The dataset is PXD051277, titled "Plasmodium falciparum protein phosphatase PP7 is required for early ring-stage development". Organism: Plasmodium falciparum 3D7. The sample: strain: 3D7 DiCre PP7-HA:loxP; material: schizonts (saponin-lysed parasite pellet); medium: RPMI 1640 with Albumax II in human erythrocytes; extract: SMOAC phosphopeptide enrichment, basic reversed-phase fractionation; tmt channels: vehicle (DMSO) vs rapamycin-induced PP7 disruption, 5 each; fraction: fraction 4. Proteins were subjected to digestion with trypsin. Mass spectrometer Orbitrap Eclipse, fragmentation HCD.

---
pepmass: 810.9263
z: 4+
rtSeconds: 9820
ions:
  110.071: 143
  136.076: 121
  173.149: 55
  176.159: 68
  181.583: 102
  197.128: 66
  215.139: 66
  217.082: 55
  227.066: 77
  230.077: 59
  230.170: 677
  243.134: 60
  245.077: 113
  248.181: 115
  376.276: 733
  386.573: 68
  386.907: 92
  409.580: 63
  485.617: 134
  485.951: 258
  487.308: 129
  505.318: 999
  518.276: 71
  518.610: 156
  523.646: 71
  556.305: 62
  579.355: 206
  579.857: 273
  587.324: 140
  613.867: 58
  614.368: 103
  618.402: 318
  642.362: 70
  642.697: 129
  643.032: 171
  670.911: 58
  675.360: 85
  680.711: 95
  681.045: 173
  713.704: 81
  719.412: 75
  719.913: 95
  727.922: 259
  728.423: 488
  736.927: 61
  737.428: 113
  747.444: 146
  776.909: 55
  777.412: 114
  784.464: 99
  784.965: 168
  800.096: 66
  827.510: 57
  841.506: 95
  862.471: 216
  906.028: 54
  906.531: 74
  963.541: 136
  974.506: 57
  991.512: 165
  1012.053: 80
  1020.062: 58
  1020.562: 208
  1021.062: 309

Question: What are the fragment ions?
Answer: 376.276 is y1 +K(tmt), 505.318 is y2 +E, 618.402 is y3 +I, 747.444 is y4 +E, 862.471 is y5 +D, 991.512 is y6 +E, 579.355 is b6++, 386.573 is b6+++, 776.909 is b9++ +S(ph)LD, 518.276 is b9+++, 487.308 is y2-H2O, 613.867 is b7-H3PO4++, 727.922 is b9-H3PO4++, 784.464 is b10-H3PO4++, 1020.062 is b14-H3PO4++, 230.170 is tag ion, 386.907 is b6+++ 13C, 579.857 is b6++ 13C, 784.965 is b10-H3PO4++ 13C

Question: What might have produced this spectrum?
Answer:
1. (tmt)-GRLK(tmt)EDS(ph)LDLIEDNIEDEIEK(tmt) (confidence 99%)

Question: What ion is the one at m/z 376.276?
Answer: The peak at m/z 376.276 belongs to y1, i.e. the last residue (K), charge 1+.

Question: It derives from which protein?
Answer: Pre-mRNA-splicing factor 18 (PF3D7_0922700, Q8I2S9), residues 140 to 160.